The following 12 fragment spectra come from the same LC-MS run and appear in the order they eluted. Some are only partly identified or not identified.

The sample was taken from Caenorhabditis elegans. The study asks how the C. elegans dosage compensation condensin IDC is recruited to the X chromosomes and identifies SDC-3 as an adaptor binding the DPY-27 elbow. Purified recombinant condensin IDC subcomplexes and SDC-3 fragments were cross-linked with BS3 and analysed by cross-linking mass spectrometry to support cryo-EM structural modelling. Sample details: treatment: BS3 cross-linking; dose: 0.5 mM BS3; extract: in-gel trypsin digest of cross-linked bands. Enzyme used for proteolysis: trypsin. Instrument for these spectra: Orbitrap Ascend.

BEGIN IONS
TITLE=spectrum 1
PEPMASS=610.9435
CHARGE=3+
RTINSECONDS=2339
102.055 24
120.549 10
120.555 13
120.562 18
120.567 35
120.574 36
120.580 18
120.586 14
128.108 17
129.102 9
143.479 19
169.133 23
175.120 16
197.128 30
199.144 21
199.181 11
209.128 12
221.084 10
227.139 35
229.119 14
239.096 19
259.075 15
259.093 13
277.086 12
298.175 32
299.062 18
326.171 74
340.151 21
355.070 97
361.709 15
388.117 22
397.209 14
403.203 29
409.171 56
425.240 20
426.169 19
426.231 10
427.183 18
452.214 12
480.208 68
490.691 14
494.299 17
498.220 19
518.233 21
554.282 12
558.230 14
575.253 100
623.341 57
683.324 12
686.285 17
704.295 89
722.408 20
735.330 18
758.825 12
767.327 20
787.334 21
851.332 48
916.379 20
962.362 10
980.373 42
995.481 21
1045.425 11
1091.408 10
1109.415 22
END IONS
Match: [+42.0106]-LAAPVEVEEM[+15.9949]EGDNNR
ID confidence: leaning, 70%
Next best: none of these (doubtful, 30%)
Assignments: imm(E) at 102.055 | a1 at 128.108 | internal-PV-CO at 169.133 | y1 at 175.120 | internal-PV at 197.128 | a2 at 199.144 | b2-H2O at 209.128 | b2 at 227.139 | internal-VE at 229.119 | internal-EM[+15.9949]-H2O at 259.075 | internal-EE at 259.093 | internal-EM[+15.9949] at 277.086 | b3 at 298.175 | internal-PVE at 326.171 | internal-APVE at 397.209 | y3 at 403.203 | internal-PVEV at 425.240 | y7^2 at 426.169 | y8^2 at 490.691 | b5 at 494.299 | y4 at 518.233 | internal-PVEVE at 554.282 | y5-NH3 at 558.230 | y5 at 575.253 | b6 at 623.341 | internal-PVEVEE at 683.324 | y6-H2O at 686.285 | y6 at 704.295 | b7 at 722.408 | y13-CH4SO^2 at 735.330 | y13^2 at 767.327 | y7-CH4SO at 787.334 | y7 at 851.332 | y8-CH4SO at 916.379 | y8-H2O at 962.362 | y8 at 980.373 | y9-H2O at 1091.408 | y9 at 1109.415

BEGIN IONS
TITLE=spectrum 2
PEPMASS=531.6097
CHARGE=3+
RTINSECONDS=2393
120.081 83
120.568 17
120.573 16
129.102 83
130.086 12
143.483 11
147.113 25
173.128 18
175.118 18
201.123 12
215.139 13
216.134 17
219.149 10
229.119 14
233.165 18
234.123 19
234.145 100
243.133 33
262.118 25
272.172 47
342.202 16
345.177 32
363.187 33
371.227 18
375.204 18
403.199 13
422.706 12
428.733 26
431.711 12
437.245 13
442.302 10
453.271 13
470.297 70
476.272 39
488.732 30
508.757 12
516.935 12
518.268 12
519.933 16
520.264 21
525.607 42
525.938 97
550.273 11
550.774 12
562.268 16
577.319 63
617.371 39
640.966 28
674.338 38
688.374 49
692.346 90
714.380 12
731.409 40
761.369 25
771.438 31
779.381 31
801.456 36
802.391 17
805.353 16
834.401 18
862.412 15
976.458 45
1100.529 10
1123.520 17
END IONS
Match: KLEVFNT[-18.0106]SDTLESK
ID confidence: leaning, 70%
Next best: KLEVFNTS[-18.0106]DTLESK (doubtful, 15%); none of these (doubtful, 15%)
The doubt is over which residue is modified.
Species: Caenorhabditis elegans
Assignments (first sequence): imm(F) at 120.081 | y1-H2O at 129.102 | y1-NH3 at 130.086 | y1 at 147.113 | internal-EV-CO at 201.123 | internal-TL at 215.139 | y2-H2O at 216.134 | internal-EV at 229.119 | internal-FN-CO at 234.123 | y2 at 234.145 | internal-LE at 243.133 | internal-FN at 262.118 | internal-LEV at 342.202 | y3-H2O at 345.177 | y3 at 363.187 | b3 at 371.227 | y8-H2O^2 at 422.706 | y8^2 at 431.711 | a4 at 442.302 | b4-NH3 at 453.271 | b4 at 470.297 | y4 at 476.272 | y9^2 at 488.732 | b9^2 at 508.757 | parent-H2O^3 at 525.607 | parent-NH3^3 at 525.938 | b10-H2O^2 at 550.273 | b10-H2O^2 isotope at 550.774 | y10^2 at 562.268 | y5 at 577.319 | b5 at 617.371 | y6-H2O at 674.338 | y6 at 692.346 | b6-NH3 at 714.380 | b6 at 731.409 | y7-H2O at 761.369 | y7 at 779.381 | y8 at 862.412 | y9 at 976.458 | b10-NH3 at 1100.529 | y10 at 1123.520

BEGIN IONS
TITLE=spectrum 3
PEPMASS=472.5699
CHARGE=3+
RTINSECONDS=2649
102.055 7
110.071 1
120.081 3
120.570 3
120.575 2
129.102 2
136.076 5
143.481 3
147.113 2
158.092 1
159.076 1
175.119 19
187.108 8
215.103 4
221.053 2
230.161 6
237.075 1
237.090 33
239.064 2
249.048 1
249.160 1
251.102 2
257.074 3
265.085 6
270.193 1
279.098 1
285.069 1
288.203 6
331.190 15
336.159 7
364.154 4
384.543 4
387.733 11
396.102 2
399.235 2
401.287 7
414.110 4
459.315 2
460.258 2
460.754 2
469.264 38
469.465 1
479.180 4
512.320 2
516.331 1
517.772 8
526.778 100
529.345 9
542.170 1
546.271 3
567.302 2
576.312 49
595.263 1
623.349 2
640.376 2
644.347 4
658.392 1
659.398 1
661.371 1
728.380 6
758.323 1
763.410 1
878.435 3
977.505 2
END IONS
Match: C[+47.9847]LVDYISDRKR
ID confidence: fairly confident, 85%
Next best: none of these (doubtful, 15%)
Calculated mass: 1414.6875 Da; Intensity explained: 78%; Species: Caenorhabditis elegans
Assignments: imm(Y) at 136.076 | y1-NH3 at 158.092 | y1 at 175.119 | internal-VD-CO at 187.108 | internal-VD at 215.103 | y3^2 at 230.161 | a2 at 237.090 | internal-DY-CO at 251.102 | b2 at 265.085 | internal-DY at 279.098 | y5^2 at 331.190 | a3 at 336.159 | b3 at 364.154 | y9^3 at 384.543 | y6^2 at 387.733 | y3 at 459.315 | y7-H2O^2 at 460.258 | y7-NH3^2 at 460.754 | y7^2 at 469.264 | b4 at 479.180 | y8-H2O^2 at 517.772 | y8^2 at 526.778 | y9-H2O^2 at 567.302 | y9^2 at 576.312 | y5-NH3 at 644.347 | y5 at 661.371

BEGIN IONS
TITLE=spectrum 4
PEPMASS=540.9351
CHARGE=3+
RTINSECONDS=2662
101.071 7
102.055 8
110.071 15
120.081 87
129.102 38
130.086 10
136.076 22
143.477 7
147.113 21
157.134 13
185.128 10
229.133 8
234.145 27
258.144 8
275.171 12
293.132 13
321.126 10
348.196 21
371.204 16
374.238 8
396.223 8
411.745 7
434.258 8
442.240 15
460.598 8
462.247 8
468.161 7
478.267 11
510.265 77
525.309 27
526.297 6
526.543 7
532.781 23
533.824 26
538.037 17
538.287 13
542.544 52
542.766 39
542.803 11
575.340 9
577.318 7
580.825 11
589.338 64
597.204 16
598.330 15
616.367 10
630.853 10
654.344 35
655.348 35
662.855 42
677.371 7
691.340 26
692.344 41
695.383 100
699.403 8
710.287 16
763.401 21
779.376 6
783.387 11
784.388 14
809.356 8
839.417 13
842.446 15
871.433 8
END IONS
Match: [+57.0215]-KGGLYDFEGYTVSK
ID confidence: doubtful, 15%
Next best: K[+57.0215]GGLYDFEGYTVSK (doubtful, 10%); KGGLYD[+57.0215]FEGYTVSK (doubtful, 5%); none of these (leaning, 70%)
The doubt is over which residue is modified.
Assignments (first sequence): imm(E) at 102.055 | imm(F) at 120.081 | y1-H2O at 129.102 | y1-NH3 at 130.086 | imm(Y) at 136.076 | y1 at 147.113 | y2 at 234.145 | b4-NH3 at 396.223 | y4 at 434.258 | y6 at 654.344 | b6 at 691.340 | y7 at 783.387

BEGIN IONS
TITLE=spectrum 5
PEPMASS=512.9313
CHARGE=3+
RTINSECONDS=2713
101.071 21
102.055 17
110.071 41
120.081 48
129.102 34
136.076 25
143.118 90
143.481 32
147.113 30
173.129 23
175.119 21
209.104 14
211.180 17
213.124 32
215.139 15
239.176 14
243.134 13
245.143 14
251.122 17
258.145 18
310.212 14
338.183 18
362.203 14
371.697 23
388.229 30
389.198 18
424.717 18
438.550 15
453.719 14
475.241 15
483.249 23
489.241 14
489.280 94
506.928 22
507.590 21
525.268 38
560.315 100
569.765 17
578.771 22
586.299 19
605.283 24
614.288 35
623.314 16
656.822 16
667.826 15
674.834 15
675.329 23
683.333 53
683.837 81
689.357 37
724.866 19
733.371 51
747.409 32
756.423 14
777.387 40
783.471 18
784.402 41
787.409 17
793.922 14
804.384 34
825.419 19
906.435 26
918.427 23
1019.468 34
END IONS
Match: unknown

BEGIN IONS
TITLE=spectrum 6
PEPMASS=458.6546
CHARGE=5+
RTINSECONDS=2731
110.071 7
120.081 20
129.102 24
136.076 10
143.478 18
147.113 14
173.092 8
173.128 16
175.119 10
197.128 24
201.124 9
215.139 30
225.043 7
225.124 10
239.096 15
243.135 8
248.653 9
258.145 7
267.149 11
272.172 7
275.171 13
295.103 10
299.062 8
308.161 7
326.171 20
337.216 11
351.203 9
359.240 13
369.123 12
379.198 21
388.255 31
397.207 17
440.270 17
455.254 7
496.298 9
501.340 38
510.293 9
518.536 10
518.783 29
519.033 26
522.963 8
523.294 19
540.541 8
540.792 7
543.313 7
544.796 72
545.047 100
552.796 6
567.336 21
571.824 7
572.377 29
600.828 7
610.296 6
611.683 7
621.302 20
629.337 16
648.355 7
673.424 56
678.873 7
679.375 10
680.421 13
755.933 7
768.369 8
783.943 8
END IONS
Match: LSQEHKPLVDYNK[+57.0215]LAHALR
ID confidence: tentative, 50%
Next best: LSQEHKPLVD[+57.0215]YNKLAHALR (doubtful, 20%); none of these (doubtful, 30%)
The doubt is over which residue is modified.
Assignments (first sequence): imm(H) at 110.071 | imm(Y) at 136.076 | a2 at 173.128 | y1 at 175.119 | b2 at 201.124 | y4^2 at 248.653 | y3 at 359.240 | parent-NH3^5 at 455.254 | y4 at 496.298 | y13^3 at 522.963 | y5 at 567.336 | y9^2 at 571.824 | y10^2 at 629.337 | y11^2 at 678.873 | y11^2 isotope at 679.375 | y6 at 680.421 | y13^2 at 783.943

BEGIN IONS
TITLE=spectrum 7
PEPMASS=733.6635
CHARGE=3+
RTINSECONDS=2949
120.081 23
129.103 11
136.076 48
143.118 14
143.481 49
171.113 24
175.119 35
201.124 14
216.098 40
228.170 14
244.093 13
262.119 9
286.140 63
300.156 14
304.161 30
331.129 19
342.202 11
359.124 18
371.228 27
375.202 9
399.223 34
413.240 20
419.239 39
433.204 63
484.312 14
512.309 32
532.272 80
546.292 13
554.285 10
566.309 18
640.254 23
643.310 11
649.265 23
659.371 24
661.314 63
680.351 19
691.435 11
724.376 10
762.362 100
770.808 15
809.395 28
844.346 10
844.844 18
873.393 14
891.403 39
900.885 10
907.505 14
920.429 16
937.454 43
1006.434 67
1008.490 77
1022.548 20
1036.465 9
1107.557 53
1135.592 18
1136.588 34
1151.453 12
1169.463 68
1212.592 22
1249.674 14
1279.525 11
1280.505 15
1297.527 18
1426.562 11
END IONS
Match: VADILFNEQM[+31.9898]DETEVEER
ID confidence: fairly confident, 90%
Calculated mass: 2197.9685 Da; Intensity explained: 63%; Species: Caenorhabditis elegans
Assignments: imm(F) at 120.081 | a2 at 143.118 | b2 at 171.113 | y1 at 175.119 | internal-NE-CO at 216.098 | internal-NE at 244.093 | internal-FN at 262.119 | b3 at 286.140 | internal-ADI at 300.156 | y2 at 304.161 | internal-DIL at 342.202 | a4 at 371.228 | internal-LFN at 375.202 | b4 at 399.223 | internal-ADIL at 413.240 | y3 at 433.204 | a5 at 484.312 | b5 at 512.309 | y4 at 532.272 | y10-H2O^2 at 640.254 | y5-H2O at 643.310 | y10^2 at 649.265 | b6 at 659.371 | y5 at 661.314 | y6 at 762.362 | y12^2 at 770.808 | y13^2 at 844.346 | y13^2 isotope at 844.844 | y7-H2O at 873.393 | y7 at 891.403 | y14^2 at 900.885 | y8 at 1006.434 | y9-H2O at 1151.453 | y9 at 1169.463 | y10-NH3 at 1280.505 | y10 at 1297.527 | y11 at 1426.562

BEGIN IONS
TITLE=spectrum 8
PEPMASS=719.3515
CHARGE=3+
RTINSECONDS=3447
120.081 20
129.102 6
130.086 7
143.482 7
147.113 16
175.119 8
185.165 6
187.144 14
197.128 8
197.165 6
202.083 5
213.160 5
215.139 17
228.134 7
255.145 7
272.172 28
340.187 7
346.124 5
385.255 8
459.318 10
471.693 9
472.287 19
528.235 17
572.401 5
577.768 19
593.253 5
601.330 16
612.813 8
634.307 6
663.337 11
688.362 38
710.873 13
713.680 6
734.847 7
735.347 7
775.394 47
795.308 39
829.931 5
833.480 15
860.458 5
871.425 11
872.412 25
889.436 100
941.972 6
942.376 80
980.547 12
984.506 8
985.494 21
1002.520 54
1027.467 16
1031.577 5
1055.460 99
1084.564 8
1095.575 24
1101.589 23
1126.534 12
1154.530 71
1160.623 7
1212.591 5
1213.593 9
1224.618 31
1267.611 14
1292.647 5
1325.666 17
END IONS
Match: RSWM[+31.9898]SDFIVLNSSESLPR
ID confidence: tentative, 50%
Next best: RSW[+31.9898]MSDFIVLNSSESLPR (tentative, 40%)
The doubt is over which residue is modified.
Species: Caenorhabditis elegans
Assignments (first sequence): imm(F) at 120.081 | y1 at 175.119 | internal-IV-CO at 185.165 | internal-NS at 202.083 | internal-IV at 213.160 | y4-NH3^2 at 228.134 | y2-NH3 at 255.145 | y2 at 272.172 | y3 at 385.255 | b7^2 at 471.693 | y4 at 472.287 | b8^2 at 528.235 | b9^2 at 577.768 | b4 at 593.253 | y5 at 601.330 | b10^2 at 634.307 | y6 at 688.362 | parent-NH3^3 at 713.680 | b12^2 at 734.847 | b12^2 isotope at 735.347 | y7 at 775.394 | b6 at 795.308 | y8-H2O at 871.425 | y8-NH3 at 872.412 | y8 at 889.436 | b7 at 942.376 | y9-H2O at 984.506 | y9-NH3 at 985.494 | y9 at 1002.520 | a8 at 1027.467 | b8 at 1055.460 | y10-NH3 at 1084.564 | y10 at 1101.589 | a9 at 1126.534 | b9 at 1154.530 | b10 at 1267.611

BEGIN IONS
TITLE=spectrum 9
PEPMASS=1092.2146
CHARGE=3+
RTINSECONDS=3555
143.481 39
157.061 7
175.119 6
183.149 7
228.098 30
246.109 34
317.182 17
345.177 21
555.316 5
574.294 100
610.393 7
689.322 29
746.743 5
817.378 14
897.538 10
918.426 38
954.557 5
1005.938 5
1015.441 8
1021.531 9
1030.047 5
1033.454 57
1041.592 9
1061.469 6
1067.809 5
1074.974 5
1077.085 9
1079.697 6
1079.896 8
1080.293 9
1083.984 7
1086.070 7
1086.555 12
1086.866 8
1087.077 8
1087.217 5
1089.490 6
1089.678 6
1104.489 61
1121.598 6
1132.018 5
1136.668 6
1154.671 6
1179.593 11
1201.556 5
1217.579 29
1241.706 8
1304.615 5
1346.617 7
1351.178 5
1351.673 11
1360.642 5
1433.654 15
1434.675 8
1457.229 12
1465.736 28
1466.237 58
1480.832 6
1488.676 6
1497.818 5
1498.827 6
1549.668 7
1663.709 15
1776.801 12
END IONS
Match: SSAVPIITK[+57.0215]STVGSILDDSELADTQDPSTNR
ID confidence: leaning, 70%
Next best: none of these (doubtful, 30%)
Assignments: b2-H2O at 157.061 | y1 at 175.119 | b3-H2O at 228.098 | b3 at 246.109 | a4 at 317.182 | b4 at 345.177 | b6 at 555.316 | y5 at 574.294 | internal-PIITK[+57.0215] at 610.393 | y6 at 689.322 | y7 at 817.378 | y8 at 918.426 | b9 at 954.557 | y9-H2O at 1015.441 | y9 at 1033.454 | b10 at 1041.592 | b21-H2O^2 at 1077.085 | b21^2 at 1086.070 | parent-NH3^3 at 1086.555 | y10 at 1104.489 | b22^2 at 1121.598 | y11 at 1217.579 | b12 at 1241.706 | y12 at 1346.617 | b26^2 at 1351.178 | y25-H2O^2 at 1351.673 | y25^2 at 1360.642 | y13 at 1433.654 | y27-NH3^2 at 1457.229 | y27^2 at 1465.736 | y27^2 isotope at 1466.237 | b15-H2O at 1480.832 | b15 at 1498.827 | y15 at 1663.709 | y16 at 1776.801

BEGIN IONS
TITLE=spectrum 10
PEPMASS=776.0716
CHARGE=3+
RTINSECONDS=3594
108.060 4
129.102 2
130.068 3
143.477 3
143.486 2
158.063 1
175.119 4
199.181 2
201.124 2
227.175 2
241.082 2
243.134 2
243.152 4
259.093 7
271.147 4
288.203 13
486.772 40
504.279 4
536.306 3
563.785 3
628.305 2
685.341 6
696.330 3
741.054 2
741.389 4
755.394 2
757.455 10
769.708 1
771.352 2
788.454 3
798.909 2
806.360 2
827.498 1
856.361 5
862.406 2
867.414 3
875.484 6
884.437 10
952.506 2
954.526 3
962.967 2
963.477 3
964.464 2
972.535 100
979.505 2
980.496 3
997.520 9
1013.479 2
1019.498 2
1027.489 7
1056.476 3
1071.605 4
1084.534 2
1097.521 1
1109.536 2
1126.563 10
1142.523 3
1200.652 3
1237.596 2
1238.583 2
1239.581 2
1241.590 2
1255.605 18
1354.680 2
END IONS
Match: ILGLNEDEIEEVPSK[+27.9949]TDLRK
ID confidence: doubtful, 35%
Next best: none of these (leaning, 65%)
Assignments: y1-H2O at 129.102 | a2 at 199.181 | b2 at 227.175 | internal-EE-H2O at 241.082 | internal-EI at 243.134 | internal-EE at 259.093 | y8^2 at 486.772 | y9^2 at 536.306 | b7 at 755.394 | y6 at 788.454 | b8-NH3 at 867.414 | y7 at 875.484 | b8 at 884.437 | y8-H2O at 954.526 | y8 at 972.535 | b9-H2O at 979.505 | b9-NH3 at 980.496 | b9 at 997.520 | y9 at 1071.605 | b10-NH3 at 1109.536 | b10 at 1126.563 | y10 at 1200.652 | b11-H2O at 1237.596 | b11-NH3 at 1238.583 | b11-NH3 isotope at 1239.581 | b11 at 1255.605 | b12 at 1354.680

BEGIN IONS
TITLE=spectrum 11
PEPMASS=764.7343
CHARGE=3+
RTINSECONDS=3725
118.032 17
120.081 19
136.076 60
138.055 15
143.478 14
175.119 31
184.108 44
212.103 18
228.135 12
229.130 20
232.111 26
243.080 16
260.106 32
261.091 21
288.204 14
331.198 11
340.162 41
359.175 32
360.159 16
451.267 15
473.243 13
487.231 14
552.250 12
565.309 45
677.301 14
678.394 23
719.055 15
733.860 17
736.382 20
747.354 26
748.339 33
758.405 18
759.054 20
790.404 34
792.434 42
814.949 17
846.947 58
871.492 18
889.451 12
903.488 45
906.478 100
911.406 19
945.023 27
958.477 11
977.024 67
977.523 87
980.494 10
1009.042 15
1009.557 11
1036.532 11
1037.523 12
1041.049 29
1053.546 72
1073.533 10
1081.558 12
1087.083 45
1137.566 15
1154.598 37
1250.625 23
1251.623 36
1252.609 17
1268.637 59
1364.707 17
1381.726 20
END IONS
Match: [+26.0157]-NAQFIIISLRNQM[+15.9949]FEVGNR
ID confidence: doubtful, 35%
Next best: none of these (leaning, 65%)
Assignments: imm(F) at 120.081 | y1 at 175.119 | a2 at 184.108 | b2 at 212.103 | b3 at 340.162 | b4 at 487.231 | y12^2 at 733.860 | y13-CH4SO^2 at 758.405 | parent-NH3^3 at 759.054 | y13^2 at 790.404 | y14-CH4SO^2 at 814.949 | y14^2 at 846.947 | y15-CH4SO^2 at 871.492 | y15^2 at 903.488 | y16-CH4SO^2 at 945.023 | y16^2 at 977.024 | y16^2 isotope at 977.523 | y17^2 at 1041.049

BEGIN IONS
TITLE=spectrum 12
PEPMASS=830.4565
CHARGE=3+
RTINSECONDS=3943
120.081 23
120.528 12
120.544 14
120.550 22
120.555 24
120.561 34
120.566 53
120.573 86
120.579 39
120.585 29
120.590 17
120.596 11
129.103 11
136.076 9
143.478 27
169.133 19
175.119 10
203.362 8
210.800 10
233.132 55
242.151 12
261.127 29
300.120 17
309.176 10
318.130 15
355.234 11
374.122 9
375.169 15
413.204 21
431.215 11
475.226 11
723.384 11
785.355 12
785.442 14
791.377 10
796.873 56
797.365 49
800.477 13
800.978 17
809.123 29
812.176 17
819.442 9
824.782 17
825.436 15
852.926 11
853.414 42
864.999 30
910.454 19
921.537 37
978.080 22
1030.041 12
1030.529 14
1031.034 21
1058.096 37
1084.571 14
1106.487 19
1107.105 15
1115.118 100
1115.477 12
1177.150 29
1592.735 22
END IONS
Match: M[+15.9949]INC[+57.0215]LLELLELRVDTVAGTK[+57.0215]K
ID confidence: doubtful, 20%
Next best: M[+15.9949]INC[+57.0215]LLELLELRVD[+57.0215]TVAGTKK (doubtful, 10%); M[+15.9949]INC[+57.0215]LLELLE[+57.0215]LRVDTVAGTKK (doubtful, 10%); none of these (tentative, 60%)
The doubt is over which residue is modified.
Assignments (first sequence): y1-H2O at 129.103 | a2 at 233.132 | b2 at 261.127 | b3 at 375.169 | y14^2 at 800.477 | y14^2 isotope at 800.978 | parent-CH4SO^3 at 809.123 | parent-NH3^3 at 824.782 | y15^2 at 864.999 | y16^2 at 921.537 | y17^2 at 978.080 | y18^2 at 1058.096 | y19^2 at 1115.118